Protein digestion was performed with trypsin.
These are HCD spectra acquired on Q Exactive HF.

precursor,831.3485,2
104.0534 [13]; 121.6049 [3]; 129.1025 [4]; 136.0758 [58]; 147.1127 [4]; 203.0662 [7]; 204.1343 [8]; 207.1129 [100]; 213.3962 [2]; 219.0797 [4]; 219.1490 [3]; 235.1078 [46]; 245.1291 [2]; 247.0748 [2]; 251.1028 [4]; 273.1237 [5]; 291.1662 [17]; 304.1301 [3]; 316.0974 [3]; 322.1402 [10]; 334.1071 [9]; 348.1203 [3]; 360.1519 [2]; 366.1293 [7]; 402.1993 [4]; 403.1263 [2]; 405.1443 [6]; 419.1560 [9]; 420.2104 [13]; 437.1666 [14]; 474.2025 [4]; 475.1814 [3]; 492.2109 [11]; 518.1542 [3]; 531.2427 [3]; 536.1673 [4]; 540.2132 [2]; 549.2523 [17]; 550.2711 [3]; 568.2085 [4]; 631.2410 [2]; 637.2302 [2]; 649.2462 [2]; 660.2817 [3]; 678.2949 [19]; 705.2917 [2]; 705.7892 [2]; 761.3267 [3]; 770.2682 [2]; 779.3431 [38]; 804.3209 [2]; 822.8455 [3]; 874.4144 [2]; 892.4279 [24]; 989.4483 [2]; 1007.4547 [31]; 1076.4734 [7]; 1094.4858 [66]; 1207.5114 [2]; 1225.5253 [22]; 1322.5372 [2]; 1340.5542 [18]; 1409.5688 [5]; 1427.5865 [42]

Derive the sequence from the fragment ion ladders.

For the precursor at m/z 831.3485 in charge state 2+, the neutral mass is 1660.682 Da.

y ladder from the C-terminus, baseline water + proton = 19.018:
y1 147.1127: +128.0949 = K
y2 204.1343: +57.0216 = G
y3 291.1662: +87.0319 = S
y4 420.2104: +129.0442 = E
y5 549.2523: +129.0419 = E
y6 678.2949: +129.0426 = E
y7 779.3431: +101.0482 = T
y8 892.4279: +113.0848 = L/I
y9 1007.4547: +115.0268 = D
y10 1094.4858: +87.0311 = S
y11 1225.5253: +131.0395 = M
y12 1340.5542: +115.0289 = D
y13 1427.5865: +87.0323 = S
Spacing between the final y ion and MH+: 234.10 = a gap that fits A + Y, or F + S, or H + P (order open)

Series: b; read from: N-terminus; start: a proton (1.007):
b2 235.1078: +234.1005 = a gap that fits A + Y, or F + S, or H + P (order open)
b3 322.1402: +87.0324 = S
b4 437.1666: +115.0264 = D
b5 568.2085: +131.0419 = M
b7 770.2682: +202.0597 = a gap that fits A + M, or C + V, or D + S (order open)

These steps get as far as <234.1005>SDMSDLTEEESGK, leaving the gaps open. I and L are not distinguished.

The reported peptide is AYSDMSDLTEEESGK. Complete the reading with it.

234.1005 = AY (calculated 234.100)
Total: 1660.677 Da calculated, 1660.682 Da from the precursor.

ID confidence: confident
Marked peaks:
mz,ion
104.0534,Imm-M
129.1025,y(1)-H2O
136.0758,Imm-Y
147.1127,y(1)
203.0662,internal-SD
204.1343,y(2)
207.1129,a(2)
219.0797,internal-MS
235.1078,b(2)
247.0748,internal-DM
251.1028,internal-YS
291.1662,y(3)
304.1301,b(3)-H2O
316.0974,internal-SDM-H2O
322.1402,b(3)
334.1071,internal-SDM
348.1203,internal-YSD-H2O
366.1293,internal-YSD
402.1993,y(4)-H2O
419.1560,b(4)-H2O
420.2104,y(4)
437.1666,b(4)
531.2427,y(5)-H2O
540.2132,a(5)
549.2523,y(5)
568.2085,b(5)
637.2302,b(6)-H2O
660.2817,y(6)-H2O
678.2949,y(6)
705.2917,y(13)-H2O^2
705.7892,y(13)-NH3^2
761.3267,y(7)-H2O
770.2682,b(7)
779.3431,y(7)
874.4144,y(8)-H2O
892.4279,y(8)
989.4483,y(9)-H2O
1007.4547,y(9)
1076.4734,y(10)-H2O
1094.4858,y(10)
1207.5114,y(11)-H2O
1225.5253,y(11)
1322.5372,y(12)-H2O
1340.5542,y(12)
1409.5688,y(13)-H2O
1427.5865,y(13)